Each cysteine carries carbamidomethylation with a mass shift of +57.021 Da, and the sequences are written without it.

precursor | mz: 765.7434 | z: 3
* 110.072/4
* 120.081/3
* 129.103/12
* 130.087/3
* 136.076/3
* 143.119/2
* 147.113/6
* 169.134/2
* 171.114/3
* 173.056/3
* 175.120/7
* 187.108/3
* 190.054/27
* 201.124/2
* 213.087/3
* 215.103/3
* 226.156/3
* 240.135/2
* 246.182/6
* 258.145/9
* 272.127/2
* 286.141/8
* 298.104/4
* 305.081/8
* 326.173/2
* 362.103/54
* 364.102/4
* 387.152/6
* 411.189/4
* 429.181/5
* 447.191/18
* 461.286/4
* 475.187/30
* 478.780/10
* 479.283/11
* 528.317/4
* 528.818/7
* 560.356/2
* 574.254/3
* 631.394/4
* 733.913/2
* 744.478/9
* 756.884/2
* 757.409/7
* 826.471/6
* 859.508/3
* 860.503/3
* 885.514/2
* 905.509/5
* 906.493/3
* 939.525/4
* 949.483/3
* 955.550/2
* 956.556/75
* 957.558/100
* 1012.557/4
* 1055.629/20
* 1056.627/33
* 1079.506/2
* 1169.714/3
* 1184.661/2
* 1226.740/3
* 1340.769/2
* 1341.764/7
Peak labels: 147.113 y1+, 246.182 y2+, 757.409 y7+, 885.514 y8+, 1184.661 y11+, 826.471 y15++, 905.509 y17++, 1012.557 y19++, 173.056 b2+, 272.127 b3+, 387.152 b4+, 129.103 y1-H2O+, 130.087 y1-NH3+
ID: GDVDVSAPKLEGELKGPELDVK [90%]
Modified residues: none
Calculated mass: 2294.2006 Da
Precursor error: +3.4 ppm
Intensity explained: 11%
Bonds covered: 10 of 21
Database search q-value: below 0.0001
Protein's organism: Homo sapiens
Stretches of unproven order: G1-D2, S6-A7, P8-E11, G12-L14, G16-D20

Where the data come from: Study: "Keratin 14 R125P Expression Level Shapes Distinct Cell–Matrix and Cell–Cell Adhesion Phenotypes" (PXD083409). Organism of origin: Homo sapiens. Protein digestion was performed with trypsin. Acquisition was done on Q Exactive HF.